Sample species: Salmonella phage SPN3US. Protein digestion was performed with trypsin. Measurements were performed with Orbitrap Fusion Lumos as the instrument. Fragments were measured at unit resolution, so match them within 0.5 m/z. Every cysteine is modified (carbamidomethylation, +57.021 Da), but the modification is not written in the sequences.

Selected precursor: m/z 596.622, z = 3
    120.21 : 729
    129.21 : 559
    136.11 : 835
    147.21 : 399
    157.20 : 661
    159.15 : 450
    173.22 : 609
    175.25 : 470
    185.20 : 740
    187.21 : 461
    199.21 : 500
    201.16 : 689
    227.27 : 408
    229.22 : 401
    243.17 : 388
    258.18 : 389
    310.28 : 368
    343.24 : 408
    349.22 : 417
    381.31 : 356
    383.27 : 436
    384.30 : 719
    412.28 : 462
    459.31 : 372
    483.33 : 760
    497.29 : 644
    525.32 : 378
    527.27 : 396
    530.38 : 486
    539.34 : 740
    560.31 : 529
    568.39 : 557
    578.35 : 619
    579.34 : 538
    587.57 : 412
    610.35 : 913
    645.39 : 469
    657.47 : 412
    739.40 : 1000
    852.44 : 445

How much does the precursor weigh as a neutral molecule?
1786.844 Da = 3 × (m/z − 1.00728).

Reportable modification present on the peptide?
Nope.

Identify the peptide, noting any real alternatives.
YNAVIDEMLEAGTAYK - very high, 99%

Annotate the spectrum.
136.11 [Imm-Y] | 147.21 [y1] | 310.28 [y2] | 349.22 [b3] | 381.31 [y3] | 525.32 [b9²⁺] | 539.34 [y5] | 610.35 [y6] | 739.40 [y7] | 852.44 [y8]

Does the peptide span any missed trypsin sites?
It has none.

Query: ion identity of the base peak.
The m/z 739.40 peak is y7, meaning the last 7 residues (EAGTAYK), charge 1+.

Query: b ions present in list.
b3 and b9.